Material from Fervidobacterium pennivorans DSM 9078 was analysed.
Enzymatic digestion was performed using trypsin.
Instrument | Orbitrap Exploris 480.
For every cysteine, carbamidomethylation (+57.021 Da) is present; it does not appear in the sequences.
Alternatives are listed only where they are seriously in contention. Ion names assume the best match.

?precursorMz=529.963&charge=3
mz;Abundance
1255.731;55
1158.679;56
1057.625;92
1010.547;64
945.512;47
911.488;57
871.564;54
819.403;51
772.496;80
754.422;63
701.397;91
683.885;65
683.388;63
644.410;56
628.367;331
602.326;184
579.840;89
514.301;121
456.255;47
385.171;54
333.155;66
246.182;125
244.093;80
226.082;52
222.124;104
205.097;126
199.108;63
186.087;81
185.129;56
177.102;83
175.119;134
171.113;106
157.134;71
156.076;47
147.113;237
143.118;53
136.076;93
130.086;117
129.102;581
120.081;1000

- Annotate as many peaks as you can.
  120.08 imm(F)
129.10 y1-H2O
130.09 y1-NH3
143.12 int. GI-CO
147.11 y1
171.11 int. GI
177.10 a2
186.09 int. GQ
199.11 int. PT
205.10 b2
246.18 y2
333.16 b3
385.17 int. PTGE
579.84 y11 2+
628.37 y12 2+
683.39 y13-H2O 2+
683.89 y13-NH3 2+
772.50 y7
871.56 y8
1057.63 y10
1158.68 y11
1255.73 y12

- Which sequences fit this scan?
  FGQPTGEVKEGIVVK [99%]

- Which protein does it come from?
  Na+/H+ antiporter (Ferpe_1143, H9UCK1), residues 237 to 251.

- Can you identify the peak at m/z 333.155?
  The m/z 333.155 peak is b3, meaning the first 3 residues (FGQ), charge 1+.